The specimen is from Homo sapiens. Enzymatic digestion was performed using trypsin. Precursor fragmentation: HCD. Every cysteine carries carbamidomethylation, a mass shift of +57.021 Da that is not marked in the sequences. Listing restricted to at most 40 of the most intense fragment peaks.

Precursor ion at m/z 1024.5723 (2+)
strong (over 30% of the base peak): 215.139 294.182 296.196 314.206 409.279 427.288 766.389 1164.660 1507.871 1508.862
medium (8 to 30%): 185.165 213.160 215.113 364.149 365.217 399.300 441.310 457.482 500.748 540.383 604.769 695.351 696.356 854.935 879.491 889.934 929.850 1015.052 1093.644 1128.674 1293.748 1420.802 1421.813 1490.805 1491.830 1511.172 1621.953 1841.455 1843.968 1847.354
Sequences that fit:
* LVTLISQQATLLASNEAFK via the M+1 peak: more likely than not
* LVTLISQQ[+0.9840]ATLLASNEAFK: less likely
* LVTLISQ[+0.9840]QATLLASNEAFK: less likely
* LVTLISQQATLLASN[+0.9840]EAFK: less likely
Source protein: B-cell receptor-associated protein 31 (BCAP31, P51572) | Species: Homo sapiens | Observed mass: 2047.130 Da (M+1 peak)
Fragment annotation (top candidate): [(294.18, "y2"), (365.22, "y3"), (213.16, "b2"), (314.21, "b3"), (427.29, "b4"), (540.38, "b5"), (296.20, "b3-H2O"), (409.28, "b4-H2O"), (1421.81, "b14-H2O"), (185.17, "a2"), (1015.05, "precursor-H2O²⁺")]